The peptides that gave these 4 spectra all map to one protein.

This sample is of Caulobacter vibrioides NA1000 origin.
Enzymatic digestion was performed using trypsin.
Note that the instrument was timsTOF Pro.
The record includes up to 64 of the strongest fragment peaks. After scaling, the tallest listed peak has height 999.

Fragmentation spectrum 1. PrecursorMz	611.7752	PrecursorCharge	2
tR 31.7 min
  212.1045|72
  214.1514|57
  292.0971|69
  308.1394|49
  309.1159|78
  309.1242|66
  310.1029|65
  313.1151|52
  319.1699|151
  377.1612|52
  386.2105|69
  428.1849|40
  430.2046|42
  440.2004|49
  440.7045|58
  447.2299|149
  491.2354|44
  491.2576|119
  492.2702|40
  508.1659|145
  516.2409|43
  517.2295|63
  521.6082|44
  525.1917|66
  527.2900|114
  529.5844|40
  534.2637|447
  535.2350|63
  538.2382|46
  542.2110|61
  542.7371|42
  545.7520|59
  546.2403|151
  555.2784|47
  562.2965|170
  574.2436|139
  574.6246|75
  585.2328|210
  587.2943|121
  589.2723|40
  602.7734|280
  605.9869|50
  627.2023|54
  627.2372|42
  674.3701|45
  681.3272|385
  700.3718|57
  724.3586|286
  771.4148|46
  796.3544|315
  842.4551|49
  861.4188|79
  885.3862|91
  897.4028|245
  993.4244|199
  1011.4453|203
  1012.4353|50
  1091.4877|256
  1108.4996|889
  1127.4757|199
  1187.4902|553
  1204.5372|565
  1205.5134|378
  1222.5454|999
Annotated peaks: 319.1699 -> y3 +GSR; 447.2299 -> y4 +Q; 534.2637 -> y5 +S; 681.3272 -> y6 +F; 796.3544 -> y7 +D; 897.4028 -> y8 +T; 1011.4453 -> y9 +N; 1108.4996 -> y10 +P; 212.1045 -> b2 +NP; 542.2110 -> b5 +NTD; 430.2046 -> y4-17; 517.2295 -> y5-17; 440.2004 -> y8-18^2; 993.4244 -> y9-18; 545.7520 -> y10-18^2; 546.2403 -> y10-17^2; 308.1394 -> b3-18; 309.1159 -> b3-17; 525.1917 -> b5-17; 602.7734 -> prec-18^2; 1222.5454 -> prec
Candidates, best first:
1) NPNTDFSQGSR (confidence 99%)

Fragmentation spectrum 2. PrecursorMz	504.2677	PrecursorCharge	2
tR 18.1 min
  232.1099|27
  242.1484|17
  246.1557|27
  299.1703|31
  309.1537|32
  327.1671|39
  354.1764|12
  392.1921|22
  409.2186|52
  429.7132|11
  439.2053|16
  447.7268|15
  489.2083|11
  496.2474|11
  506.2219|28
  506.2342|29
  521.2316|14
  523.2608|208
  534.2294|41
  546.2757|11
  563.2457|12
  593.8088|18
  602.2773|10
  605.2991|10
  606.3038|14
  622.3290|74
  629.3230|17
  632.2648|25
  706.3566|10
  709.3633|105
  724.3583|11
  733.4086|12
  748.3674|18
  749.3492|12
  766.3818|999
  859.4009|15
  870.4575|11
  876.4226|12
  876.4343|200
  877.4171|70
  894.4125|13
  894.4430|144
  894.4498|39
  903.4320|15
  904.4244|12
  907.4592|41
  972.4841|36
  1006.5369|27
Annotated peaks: 246.1557 -> y2 +AR; 409.2186 -> y3 +Y; 523.2608 -> y4 +N; 622.3290 -> y5 +V; 709.3633 -> y6 +S; 766.3818 -> y7 +G; 894.4430 -> y8 +Q; 447.7268 -> y8^2; 242.1484 -> b2 +IQ; 299.1703 -> b3 +G; 392.1921 -> y3-17; 506.2342 -> y4-17; 605.2991 -> y5-17; 748.3674 -> y7-18; 749.3492 -> y7-17; 876.4343 -> y8-18; 877.4171 -> y8-17
Candidates, best first:
1) IQGSVNYAR (confidence 99%)

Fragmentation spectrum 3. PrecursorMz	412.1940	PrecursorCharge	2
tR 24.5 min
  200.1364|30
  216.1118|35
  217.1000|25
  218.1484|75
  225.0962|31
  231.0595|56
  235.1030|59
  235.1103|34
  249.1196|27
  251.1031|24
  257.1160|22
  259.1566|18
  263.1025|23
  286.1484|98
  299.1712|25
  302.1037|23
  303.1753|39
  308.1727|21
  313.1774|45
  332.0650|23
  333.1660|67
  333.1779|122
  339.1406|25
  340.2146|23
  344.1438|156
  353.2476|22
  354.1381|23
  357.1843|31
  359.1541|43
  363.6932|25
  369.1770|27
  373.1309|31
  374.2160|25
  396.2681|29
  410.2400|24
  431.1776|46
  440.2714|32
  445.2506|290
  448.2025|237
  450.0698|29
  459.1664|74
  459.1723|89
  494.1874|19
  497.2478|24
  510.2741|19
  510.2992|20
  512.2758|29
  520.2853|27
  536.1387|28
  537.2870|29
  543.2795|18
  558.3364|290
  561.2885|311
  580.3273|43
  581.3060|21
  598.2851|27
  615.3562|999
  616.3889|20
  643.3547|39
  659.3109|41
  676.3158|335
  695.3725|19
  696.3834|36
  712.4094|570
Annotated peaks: 218.1484 -> y2 +AK; 333.1779 -> y3 +D; 448.2025 -> y4 +D; 561.2885 -> y5 +I; 676.3158 -> y6 +D; 263.1025 -> b2 +FD; 431.1776 -> y4-17; 543.2795 -> y5-18; 235.1103 -> a2; 344.1438 -> int(DID); 459.1723 -> int(DIDD)
Candidates, best first:
1) FDIDDAK (confidence 99%)

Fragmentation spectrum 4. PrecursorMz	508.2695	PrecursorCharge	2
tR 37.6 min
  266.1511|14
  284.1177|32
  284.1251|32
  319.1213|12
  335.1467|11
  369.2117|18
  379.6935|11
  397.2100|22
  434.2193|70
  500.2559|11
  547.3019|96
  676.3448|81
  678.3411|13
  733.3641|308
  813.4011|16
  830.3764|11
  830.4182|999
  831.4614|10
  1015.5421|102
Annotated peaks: 335.1467 -> y2 +C(cam)R; 434.2193 -> y3 +V; 547.3019 -> y4 +I; 676.3448 -> y5 +E; 733.3641 -> y6 +G; 830.4182 -> y7 +P; 266.1511 -> b3-17; 284.1251 -> int(PGE); 397.2100 -> int(PGEI)
Candidates, best first:
1) GKPGEIVC(cam)R (confidence 99%)

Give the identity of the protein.
TonB-dependent outer membrane receptor ChvT (chvT, A0A0H3CCA6).

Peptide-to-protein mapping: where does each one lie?
NPNTDFSQGSR (354-364), GKPGEIVCR (552-560), IQGSVNYAR (909-917), FDIDDAK (1015-1021).

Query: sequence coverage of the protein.
They cover 36 of 1093 residues (3%).